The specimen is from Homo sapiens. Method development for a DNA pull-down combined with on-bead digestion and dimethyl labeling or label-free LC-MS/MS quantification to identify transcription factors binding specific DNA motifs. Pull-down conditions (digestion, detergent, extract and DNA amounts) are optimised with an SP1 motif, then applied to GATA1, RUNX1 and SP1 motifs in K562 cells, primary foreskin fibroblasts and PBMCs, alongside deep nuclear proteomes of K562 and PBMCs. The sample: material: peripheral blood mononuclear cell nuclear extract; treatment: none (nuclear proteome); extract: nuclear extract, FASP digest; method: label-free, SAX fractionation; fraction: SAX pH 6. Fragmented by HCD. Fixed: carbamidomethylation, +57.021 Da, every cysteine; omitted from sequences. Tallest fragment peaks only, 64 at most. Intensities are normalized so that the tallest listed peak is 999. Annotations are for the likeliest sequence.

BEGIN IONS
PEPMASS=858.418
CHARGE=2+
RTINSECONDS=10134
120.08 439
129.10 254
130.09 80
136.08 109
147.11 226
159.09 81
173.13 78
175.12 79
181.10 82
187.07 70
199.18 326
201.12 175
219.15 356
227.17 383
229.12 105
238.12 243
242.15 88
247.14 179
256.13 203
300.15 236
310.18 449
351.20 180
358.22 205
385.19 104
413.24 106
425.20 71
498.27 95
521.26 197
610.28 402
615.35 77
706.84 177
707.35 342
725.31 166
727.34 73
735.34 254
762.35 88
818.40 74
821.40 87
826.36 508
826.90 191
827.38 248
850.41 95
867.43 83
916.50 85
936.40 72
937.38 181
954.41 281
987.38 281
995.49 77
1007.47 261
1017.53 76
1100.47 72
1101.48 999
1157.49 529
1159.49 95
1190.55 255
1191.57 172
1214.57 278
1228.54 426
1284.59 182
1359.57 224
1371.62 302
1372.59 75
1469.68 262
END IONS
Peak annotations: {"147.11": "y1+ +K", "310.18": "y2+ +Y", "425.20": "y3+ +D", "610.28": "y5+ +GQ", "725.31": "y6+ +D", "826.36": "y7+ +T", "954.41": "y8+ +Q", "1101.48": "y9+ +F", "1214.57": "y10+ +L", "706.84": "y12++ +PT", "1469.68": "y13+ +G", "735.34": "y13++", "247.14": "b2+ +VF", "615.35": "b6+", "129.10": "y1-H2O+", "130.09": "y1-NH3+", "936.40": "y8-H2O+", "937.38": "y8-NH3+", "219.15": "a2+", "238.12": "internal-GPT-H2O", "256.13": "internal-GPT", "120.08": "Imm-F", "136.08": "Imm-Y"}
Best match: VFGPTLFQTDGQDYK (confidence 99%)
Modifications: none | Elemental formula: C79H114N18O25 | Monoisotopic mass: 1714.8203 Da | Share of listed intensity explained: 47% | Species: Homo sapiens